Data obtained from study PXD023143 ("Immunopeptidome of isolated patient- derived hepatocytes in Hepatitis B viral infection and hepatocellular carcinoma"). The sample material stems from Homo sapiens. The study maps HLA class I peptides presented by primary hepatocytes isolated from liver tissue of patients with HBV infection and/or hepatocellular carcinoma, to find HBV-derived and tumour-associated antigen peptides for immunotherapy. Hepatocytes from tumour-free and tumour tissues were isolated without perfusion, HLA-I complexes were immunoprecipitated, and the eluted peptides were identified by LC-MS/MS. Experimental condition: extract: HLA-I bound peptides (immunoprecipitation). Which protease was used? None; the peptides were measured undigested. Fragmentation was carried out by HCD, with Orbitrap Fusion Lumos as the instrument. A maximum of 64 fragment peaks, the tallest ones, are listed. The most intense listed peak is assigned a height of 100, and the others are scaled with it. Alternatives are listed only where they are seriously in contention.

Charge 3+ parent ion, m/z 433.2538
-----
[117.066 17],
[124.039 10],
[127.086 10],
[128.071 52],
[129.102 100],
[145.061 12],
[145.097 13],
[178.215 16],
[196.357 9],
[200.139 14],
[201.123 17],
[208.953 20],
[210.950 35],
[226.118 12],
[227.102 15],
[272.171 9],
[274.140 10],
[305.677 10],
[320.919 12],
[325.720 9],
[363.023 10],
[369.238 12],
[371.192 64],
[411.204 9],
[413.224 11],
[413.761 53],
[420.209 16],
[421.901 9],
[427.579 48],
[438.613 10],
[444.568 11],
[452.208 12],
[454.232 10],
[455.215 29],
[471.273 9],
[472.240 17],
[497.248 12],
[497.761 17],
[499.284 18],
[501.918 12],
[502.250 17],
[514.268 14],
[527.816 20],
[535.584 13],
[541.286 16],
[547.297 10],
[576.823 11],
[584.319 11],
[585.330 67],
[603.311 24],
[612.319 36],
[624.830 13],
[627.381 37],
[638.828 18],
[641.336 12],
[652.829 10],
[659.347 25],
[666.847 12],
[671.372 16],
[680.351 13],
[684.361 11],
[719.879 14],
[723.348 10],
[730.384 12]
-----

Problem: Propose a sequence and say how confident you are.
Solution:
#1 KDLDAKKKPPSA (almost certain, 99%)

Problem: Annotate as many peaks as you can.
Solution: y3+ 274.140; y4+ 371.192; y5+ 499.284; y6+ 627.381; y8++ 413.761; y9++ 471.273; y10++ 527.816; y11++ 585.330; b4+ 472.240; b6+ 671.372; y7-H2O++ 369.238; b2-H2O+ 226.118; b2-NH3+ 227.102; b4-H2O+ 454.232; b4-NH3+ 455.215; precursor-NH3+++ 427.579